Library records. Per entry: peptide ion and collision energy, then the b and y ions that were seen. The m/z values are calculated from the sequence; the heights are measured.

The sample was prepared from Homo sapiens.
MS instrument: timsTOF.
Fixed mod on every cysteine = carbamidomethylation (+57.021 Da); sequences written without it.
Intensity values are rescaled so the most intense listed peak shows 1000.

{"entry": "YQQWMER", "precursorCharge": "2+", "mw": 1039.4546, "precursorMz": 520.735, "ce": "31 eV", "m_z": [292.129, 304.162, 420.188, 435.202, 621.281, 749.340, 877.398], "I": [616, 319, 243, 407, 456, 1000, 158], "assignment": ["b2", "y2", "b3", "y3", "y4", "y5", "y6"]}

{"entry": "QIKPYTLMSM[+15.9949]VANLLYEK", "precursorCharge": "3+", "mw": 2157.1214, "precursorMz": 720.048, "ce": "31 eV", "m_z": [366.208, 422.750, 439.219, 488.270, 531.786, 548.789, 552.303, 592.305, 605.304, 630.361, 654.838, 657.825, 665.387, 690.357, 714.367, 731.409, 747.378, 779.430, 803.920, 844.493, 850.467, 860.462, 894.949, 949.535, 958.997, 975.533, 1006.515, 1062.565, 1096.571, 1183.603, 1209.601, 1314.643], "I": [870, 846, 1000, 343, 964, 604, 396, 633, 420, 497, 633, 592, 527, 977, 556, 201, 657, 408, 580, 710, 793, 521, 420, 308, 550, 160, 615, 290, 183, 426, 320, 278], "assignment": ["b6++", "b7++", "y3", "b8++", "b9++", "y9++", "y4", "y10++", "b10++", "b5", "b11++", "y11++", "y5", "b12++", "y12++", "b6", "b13++", "y6", "b14++", "b7", "y7", "b15++", "y15++", "y8", "y16++", "b8", "b17++", "b9", "y9", "y10", "b10", "y11"]}

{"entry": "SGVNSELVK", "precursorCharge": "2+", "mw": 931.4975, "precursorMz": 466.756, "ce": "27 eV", "m_z": [244.129, 246.181, 358.172, 359.265, 445.204, 488.308, 574.247, 575.340, 687.331, 689.383, 786.399, 788.451, 845.473], "I": [97, 81, 34, 192, 31, 243, 42, 1000, 68, 728, 100, 469, 281], "assignment": ["b3", "y2", "b4", "y3", "b5", "y4", "b6", "y5", "b7", "y6", "b8", "y7", "y8"]}

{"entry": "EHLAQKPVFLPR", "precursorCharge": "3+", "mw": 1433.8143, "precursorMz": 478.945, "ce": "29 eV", "m_z": [267.109, 272.172, 364.726, 380.193, 385.256, 402.722, 428.774, 451.230, 492.803, 528.322, 532.324, 579.289, 582.332, 584.864, 631.393, 707.383, 728.445, 856.540], "I": [272, 144, 190, 198, 140, 132, 206, 46, 197, 224, 301, 190, 59, 145, 262, 95, 1000, 163], "assignment": ["b2", "y2", "y6++", "b3", "y3", "b7++", "y7++", "b4", "y8++", "y9++", "y4", "b5", "b10++", "y10++", "y5", "b6", "y6", "y7"]}